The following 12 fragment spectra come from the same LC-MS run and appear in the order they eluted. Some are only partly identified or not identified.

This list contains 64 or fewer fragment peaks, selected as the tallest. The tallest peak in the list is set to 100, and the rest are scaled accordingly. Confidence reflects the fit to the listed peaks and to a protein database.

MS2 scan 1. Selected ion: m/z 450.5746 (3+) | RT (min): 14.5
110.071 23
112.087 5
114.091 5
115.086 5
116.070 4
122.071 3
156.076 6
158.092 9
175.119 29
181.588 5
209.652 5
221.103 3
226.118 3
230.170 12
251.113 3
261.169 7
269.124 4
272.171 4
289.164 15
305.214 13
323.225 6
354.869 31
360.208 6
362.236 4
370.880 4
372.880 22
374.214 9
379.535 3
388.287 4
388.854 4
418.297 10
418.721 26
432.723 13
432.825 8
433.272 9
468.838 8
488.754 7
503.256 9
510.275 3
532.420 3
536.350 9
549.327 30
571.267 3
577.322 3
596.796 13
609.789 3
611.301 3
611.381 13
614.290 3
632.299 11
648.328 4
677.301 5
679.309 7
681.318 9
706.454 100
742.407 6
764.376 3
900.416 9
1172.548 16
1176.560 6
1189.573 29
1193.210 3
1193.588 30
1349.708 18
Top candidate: (+304.21)-QEREEAQR, probability 90%
Peak labels: 175.12 = y1+ | 1349.71 = prec+ | 305.21 = intact tag | 632.30 = y5+ | 433.27 = b1+ | 900.42 = y7-NH3+ | 503.26 = y4+ | 158.09 = y1-NH3+ | 374.21 = y3+ | 488.75 = b5++ | 112.09 = imm. R-NH3 | 614.29 = y5-H2O+

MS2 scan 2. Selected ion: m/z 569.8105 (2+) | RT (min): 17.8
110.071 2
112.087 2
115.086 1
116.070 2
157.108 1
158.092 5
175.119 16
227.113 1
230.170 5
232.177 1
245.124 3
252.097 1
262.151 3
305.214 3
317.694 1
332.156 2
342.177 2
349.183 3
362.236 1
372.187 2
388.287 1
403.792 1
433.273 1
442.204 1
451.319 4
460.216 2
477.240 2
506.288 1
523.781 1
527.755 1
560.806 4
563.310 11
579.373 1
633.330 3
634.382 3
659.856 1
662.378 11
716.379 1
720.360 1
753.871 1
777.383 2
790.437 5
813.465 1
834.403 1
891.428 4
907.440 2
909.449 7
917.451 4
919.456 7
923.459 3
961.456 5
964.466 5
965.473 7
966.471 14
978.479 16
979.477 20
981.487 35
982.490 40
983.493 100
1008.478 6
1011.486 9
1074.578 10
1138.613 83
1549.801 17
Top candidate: (+304.21)-GGSGVQSSR, probability 90%
Peak labels: 1138.61 = prec+ | 175.12 = y1+ | 662.38 = b5+ | 563.31 = b4+ | 158.09 = y1-NH3+ | 790.44 = b6+ | 560.81 = prec-H2O++ | 349.18 = y3+ | 634.38 = a5+ | 305.21 = intact tag | 245.12 = y2-NH3+ | 633.33 = y6+ | 262.15 = y2+ | 332.16 = y3-NH3+ | 112.09 = imm. R-NH3 | 777.38 = y8+ | 460.22 = y4-NH3+ | 477.24 = y4+ | 720.36 = y7+ | 506.29 = b3+ | 362.24 = b1+ | 157.11 = y1-H2O+

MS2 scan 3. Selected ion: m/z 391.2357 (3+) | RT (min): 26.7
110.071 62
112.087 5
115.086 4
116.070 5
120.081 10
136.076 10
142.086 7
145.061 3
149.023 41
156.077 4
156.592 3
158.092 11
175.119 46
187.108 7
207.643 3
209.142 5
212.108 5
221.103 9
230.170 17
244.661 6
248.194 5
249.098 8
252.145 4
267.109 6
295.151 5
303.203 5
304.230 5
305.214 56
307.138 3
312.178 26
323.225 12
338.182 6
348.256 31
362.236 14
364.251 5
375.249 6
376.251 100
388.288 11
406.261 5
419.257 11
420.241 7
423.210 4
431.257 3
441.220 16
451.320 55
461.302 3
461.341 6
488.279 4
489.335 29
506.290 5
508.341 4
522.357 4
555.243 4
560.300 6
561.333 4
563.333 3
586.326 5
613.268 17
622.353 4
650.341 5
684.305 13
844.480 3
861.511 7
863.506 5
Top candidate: (+304.21)-GGSSGAK(+304.21), probability 90%
Peak labels: 305.21 = intact tag | 451.32 = y1+ | 362.24 = b1+ | 419.26 = b2+ | 650.34 = b5+ | 506.29 = b3+ | 522.36 = y2+ | 488.28 = b3-H2O+

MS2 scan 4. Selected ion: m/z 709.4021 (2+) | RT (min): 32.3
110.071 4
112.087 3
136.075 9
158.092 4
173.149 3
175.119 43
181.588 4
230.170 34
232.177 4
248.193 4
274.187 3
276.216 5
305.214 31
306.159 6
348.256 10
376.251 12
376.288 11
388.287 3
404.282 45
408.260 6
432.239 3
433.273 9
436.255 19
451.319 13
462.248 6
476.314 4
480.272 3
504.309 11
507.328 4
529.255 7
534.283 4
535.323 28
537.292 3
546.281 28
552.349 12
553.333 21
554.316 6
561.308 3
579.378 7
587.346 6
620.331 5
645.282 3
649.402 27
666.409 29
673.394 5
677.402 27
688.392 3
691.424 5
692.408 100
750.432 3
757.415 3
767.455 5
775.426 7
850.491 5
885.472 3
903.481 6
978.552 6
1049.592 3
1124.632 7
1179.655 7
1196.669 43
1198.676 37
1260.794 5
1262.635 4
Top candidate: (+304.21)-AGAM(+15.99)TSQK(+304.21), probability 90%
Peak labels: 305.21 = intact tag | 666.41 = y3+ | 677.40 = prec-CH4SO++ | 451.32 = y1+ | 376.25 = b1+ | 504.31 = b3+ | 348.26 = a1+ | 433.27 = b2+ | 775.43 = b6-CH4SO+ | 579.38 = y2+ | 587.35 = b4-CH4SO+ | 903.48 = b7-CH4SO+ | 978.55 = y7-CH4SO+ | 767.46 = y4+ | 850.49 = y5-CH4SO+ | 476.31 = a3+ | 688.39 = b5-CH4SO+ | 750.43 = y4-NH3+

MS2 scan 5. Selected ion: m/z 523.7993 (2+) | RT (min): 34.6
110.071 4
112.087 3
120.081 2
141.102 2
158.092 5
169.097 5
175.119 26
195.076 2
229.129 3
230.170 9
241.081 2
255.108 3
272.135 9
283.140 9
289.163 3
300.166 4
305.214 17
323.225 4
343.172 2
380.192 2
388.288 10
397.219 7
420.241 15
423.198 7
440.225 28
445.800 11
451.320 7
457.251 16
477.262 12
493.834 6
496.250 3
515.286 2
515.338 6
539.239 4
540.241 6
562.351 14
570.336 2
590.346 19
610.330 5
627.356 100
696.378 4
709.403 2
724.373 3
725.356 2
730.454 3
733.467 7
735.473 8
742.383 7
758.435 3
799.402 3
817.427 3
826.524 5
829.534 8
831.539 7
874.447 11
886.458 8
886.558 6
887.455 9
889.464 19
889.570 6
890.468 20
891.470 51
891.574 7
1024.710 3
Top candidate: (+304.21)-DGLQGPR, probability 70%
Peak labels: 627.36 = y6+ | 440.23 = y4-NH3+ | 175.12 = y1+ | 590.35 = b3+ | 305.21 = intact tag | 457.25 = y4+ | 420.24 = b1+ | 562.35 = a3+ | 477.26 = b2+ | 283.14 = int. QGP | 610.33 = y6-NH3+ | 158.09 = y1-NH3+ | 112.09 = imm. R-NH3 | 229.13 = y4++ | 515.29 = prec-NH3++ | 570.34 = y5+

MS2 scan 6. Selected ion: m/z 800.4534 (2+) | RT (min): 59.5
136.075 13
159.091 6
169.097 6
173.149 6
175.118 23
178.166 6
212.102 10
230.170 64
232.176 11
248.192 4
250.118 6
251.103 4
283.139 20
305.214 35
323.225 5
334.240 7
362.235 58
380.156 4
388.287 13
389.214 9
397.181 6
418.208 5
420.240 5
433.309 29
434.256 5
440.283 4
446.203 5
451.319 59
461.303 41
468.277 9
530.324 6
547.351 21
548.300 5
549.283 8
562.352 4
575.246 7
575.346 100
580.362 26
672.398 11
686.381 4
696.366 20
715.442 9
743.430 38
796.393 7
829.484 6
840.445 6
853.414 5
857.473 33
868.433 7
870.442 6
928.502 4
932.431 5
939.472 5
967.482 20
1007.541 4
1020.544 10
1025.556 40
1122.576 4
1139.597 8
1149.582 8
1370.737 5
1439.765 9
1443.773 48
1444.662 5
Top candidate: (+304.21)-GVNPANYEK(+304.21), probability 99%
Peak labels: 575.35 = b3+ | 451.32 = y1+ | 362.24 = b1+ | 461.30 = b2+ | 1025.56 = y6+ | 743.43 = b5+ | 305.21 = intact tag | 857.47 = b6+ | 433.31 = a2+ | 580.36 = y2+ | 547.35 = a3+ | 283.14 = int. NPA | 136.08 = imm. Y | 672.40 = b4+ | 212.10 = int. NP | 1020.54 = b7+ | 715.44 = a5+ | 1149.58 = b8+ | 1139.60 = y7+ | 575.25 = int. PANYE | 334.24 = a1+ | 169.10 = int. PA | 829.48 = a6+ | 397.18 = int. NPAN | 840.45 = b6-NH3+ | 446.20 = int. PANY | 1122.58 = y7-NH3+ | 928.50 = y5+ | 562.35 = y2-H2O+ | 1007.54 = y6-H2O+

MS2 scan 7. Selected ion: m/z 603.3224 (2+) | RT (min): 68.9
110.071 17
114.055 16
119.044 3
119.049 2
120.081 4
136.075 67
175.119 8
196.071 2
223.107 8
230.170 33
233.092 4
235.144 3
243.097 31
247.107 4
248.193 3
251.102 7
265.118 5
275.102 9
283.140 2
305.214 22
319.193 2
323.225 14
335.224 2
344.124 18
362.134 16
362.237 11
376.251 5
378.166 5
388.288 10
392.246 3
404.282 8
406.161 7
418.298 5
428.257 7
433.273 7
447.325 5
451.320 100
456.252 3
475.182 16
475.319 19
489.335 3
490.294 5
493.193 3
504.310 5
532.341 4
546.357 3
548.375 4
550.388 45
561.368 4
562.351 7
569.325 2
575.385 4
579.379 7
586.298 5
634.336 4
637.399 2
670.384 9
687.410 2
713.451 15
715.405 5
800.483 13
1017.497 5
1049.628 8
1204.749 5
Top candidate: (+42.01)-AEYSYVK(+304.21), probability 99%
Peak labels: 451.32 = y1+ | 136.08 = imm. Y | 550.39 = y2+ | 243.10 = b2+ | 305.21 = intact tag | 114.06 = b1+ | 475.18 = b4-H2O+ | 713.45 = y3+ | 800.48 = y4+ | 223.11 = int. YS-CO | 251.10 = int. YS | 406.16 = b3+ | 378.17 = a3+ | 233.09 = int. YS-H2O | 493.19 = b4+

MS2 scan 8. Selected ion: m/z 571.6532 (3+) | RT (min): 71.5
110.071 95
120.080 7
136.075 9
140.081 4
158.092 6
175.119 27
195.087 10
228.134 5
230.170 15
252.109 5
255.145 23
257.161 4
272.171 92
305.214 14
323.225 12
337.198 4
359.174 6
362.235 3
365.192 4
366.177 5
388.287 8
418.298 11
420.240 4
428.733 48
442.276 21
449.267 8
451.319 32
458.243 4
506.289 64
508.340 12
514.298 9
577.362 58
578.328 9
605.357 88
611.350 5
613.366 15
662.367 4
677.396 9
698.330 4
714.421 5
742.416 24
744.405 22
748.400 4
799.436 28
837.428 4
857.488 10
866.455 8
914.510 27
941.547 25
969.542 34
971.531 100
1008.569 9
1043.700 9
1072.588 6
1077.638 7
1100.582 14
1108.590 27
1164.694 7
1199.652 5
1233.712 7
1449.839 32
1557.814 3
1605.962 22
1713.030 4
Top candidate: (+304.21)-GSGVHGGLMVLEPR, probability 99%
Peak labels: 971.53 = y9+ | 110.07 = imm. H | 272.17 = y2+ | 605.36 = b4+ | 506.29 = b3+ | 577.36 = a4+ | 428.73 = b7++ | 969.54 = b8+ | 799.44 = b6+ | 1108.59 = y10+ | 175.12 = y1+ | 914.51 = y8+ | 941.55 = a8+ | 742.42 = b5+ | 255.15 = y2-NH3+ | 744.41 = y6+ | 613.37 = y5+ | 305.21 = intact tag | 1100.58 = b9+ | 195.09 = int. HG | 857.49 = y7+ | 514.30 = y4+ | 449.27 = b2+ | 158.09 = y1-NH3+ | 1072.59 = a9+ | 359.17 = int. GGLM | 252.11 = int. HGG | 228.13 = int. GGL | 1199.65 = b10+ | 714.42 = a5+ | 420.24 = y7-H2O++ | 365.19 = int. HGGL | 362.24 = b1+

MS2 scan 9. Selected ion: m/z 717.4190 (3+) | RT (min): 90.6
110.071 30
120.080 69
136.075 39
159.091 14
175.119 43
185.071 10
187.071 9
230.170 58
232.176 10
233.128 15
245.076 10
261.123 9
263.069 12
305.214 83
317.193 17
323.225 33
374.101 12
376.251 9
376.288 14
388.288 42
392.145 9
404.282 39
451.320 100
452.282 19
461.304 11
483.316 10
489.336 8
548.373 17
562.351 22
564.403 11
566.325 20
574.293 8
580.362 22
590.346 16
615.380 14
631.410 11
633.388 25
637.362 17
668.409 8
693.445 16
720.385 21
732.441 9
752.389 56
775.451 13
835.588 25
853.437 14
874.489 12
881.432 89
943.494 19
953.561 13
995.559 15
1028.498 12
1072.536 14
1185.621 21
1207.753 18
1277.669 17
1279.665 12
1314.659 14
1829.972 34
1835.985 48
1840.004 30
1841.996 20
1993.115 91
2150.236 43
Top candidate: (+304.21)-VK(+304.21)ELEQQLQEAAR, probability 90%
Peak labels: 305.21 = intact tag | 2150.24 = prec+ | 175.12 = y1+ | 404.28 = b1+ | 1185.62 = y10+ | 943.49 = y8+ | 1207.75 = b5+ | 317.19 = y3+ | 1072.54 = y9+ | 376.29 = a1+ | 1314.66 = y11+ | 483.32 = b3++ | 732.44 = b7++ | 574.29 = y5+ | 668.41 = b6++

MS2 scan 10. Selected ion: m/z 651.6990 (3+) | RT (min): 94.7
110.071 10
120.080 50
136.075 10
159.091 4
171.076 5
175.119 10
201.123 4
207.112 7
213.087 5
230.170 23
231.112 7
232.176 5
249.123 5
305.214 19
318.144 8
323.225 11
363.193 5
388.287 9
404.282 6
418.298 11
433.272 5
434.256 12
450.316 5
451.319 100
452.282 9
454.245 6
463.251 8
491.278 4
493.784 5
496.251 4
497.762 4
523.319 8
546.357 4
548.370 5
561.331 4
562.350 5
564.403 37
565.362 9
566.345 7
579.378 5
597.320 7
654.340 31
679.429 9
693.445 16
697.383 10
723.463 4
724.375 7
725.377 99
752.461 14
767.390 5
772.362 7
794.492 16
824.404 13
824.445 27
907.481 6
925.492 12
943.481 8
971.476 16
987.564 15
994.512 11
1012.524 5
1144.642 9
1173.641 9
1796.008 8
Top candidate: (+304.21)-EYGAVTSFTELK(+304.21), probability 99%
Peak labels: 451.32 = y1+ | 725.38 = b4+ | 120.08 = imm. F | 564.40 = y2+ | 654.34 = b3+ | 824.45 = b5+ | 305.21 = intact tag | 794.49 = y4+ | 693.45 = y3+ | 925.49 = b6+ | 434.26 = b1+ | 994.51 = b7-H2O+ | 136.08 = imm. Y | 697.38 = a4+ | 231.11 = int. FT-H2O | 597.32 = b2+ | 907.48 = b6-H2O+ | 1012.52 = b7+ | 249.12 = int. FT | 201.12 = int. VT

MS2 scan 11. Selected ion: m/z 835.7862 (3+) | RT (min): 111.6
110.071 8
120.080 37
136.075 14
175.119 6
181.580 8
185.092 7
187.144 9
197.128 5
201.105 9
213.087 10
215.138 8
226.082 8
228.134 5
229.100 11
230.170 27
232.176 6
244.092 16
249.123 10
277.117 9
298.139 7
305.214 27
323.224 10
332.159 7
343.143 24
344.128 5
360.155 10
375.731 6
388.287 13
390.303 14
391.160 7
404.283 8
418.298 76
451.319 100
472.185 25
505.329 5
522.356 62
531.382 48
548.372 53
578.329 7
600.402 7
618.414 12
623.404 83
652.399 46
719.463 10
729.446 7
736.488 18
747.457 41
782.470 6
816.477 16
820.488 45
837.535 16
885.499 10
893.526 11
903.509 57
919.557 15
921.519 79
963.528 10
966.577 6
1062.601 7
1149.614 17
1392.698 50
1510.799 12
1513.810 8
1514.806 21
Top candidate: (+304.21)-LISESSPMNEFETLTAK(+304.21), probability 99%
Peak labels: 451.32 = y1+ | 623.40 = y3+ | 921.52 = b6+ | 418.30 = b1+ | 522.36 = y2+ | 903.51 = b6-H2O+ | 1392.70 = b10+ | 531.38 = b2+ | 747.46 = b4+ | 120.08 = imm. F | 305.21 = intact tag | 472.19 = int. PMNE | 343.14 = int. PMN | 736.49 = y4+ | 1149.61 = b8+ | 816.48 = b5-H2O+ | 244.09 = int. NE | 837.54 = y5+ | 390.30 = a1+ | 618.41 = b3+ | 893.53 = a6+ | 229.10 = int. PM | 719.46 = y4-NH3+ | 249.12 = int. EF-CO | 187.14 = int. TL-CO | 277.12 = int. EF | 201.11 = int. PM-CO | 226.08 = int. NE-H2O | 215.14 = int. TL | 391.16 = int. NEF | 600.40 = b3-H2O+ | 729.45 = b4-H2O+ | 185.09 = int. SP | 966.58 = y6+ | 505.33 = y2-NH3+ | 197.13 = int. TL-H2O

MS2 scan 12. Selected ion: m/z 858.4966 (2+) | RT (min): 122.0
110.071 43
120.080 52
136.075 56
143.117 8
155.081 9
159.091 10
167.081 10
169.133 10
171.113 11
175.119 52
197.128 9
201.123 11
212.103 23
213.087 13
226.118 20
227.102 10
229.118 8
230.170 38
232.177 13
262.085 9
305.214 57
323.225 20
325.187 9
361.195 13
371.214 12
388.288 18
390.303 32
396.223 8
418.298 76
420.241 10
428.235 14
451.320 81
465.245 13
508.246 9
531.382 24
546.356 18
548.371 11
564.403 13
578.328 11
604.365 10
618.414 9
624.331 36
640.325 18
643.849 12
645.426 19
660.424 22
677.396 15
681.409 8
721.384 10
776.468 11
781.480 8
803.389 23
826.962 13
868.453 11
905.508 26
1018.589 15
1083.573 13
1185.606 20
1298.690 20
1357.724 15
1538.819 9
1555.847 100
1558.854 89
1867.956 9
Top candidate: (+304.21)-IISYAQGFMLLR, probability 90%
Peak labels: 418.30 = b1+ | 305.21 = intact tag | 136.08 = imm. Y | 120.08 = imm. F | 175.12 = y1+ | 390.30 = a1+ | 531.38 = b2+ | 1185.61 = y10+ | 1298.69 = y11+ | 618.41 = b3+ | 781.48 = b4+
Probably co-isolated: (+304.21)-LLEMNLMHAPQVADAILGNQMFTHYDR (4+, m/z 858.94): 660.42 = b3+ | 905.51 = b5+ | 1018.59 = b6+ | 1357.72 = b9+

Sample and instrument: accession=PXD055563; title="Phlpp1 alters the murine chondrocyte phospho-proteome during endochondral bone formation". Material from Mus musculus was analysed. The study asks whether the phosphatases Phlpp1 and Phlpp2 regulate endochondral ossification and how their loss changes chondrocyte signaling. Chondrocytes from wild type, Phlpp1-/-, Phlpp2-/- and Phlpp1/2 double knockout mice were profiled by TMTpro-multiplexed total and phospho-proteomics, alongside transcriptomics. The sample: material: chondrocytes; extract: total protein (unenriched); fraction: 05. Cleaved with trypsin. The peptides were measured on Orbitrap Fusion Lumos.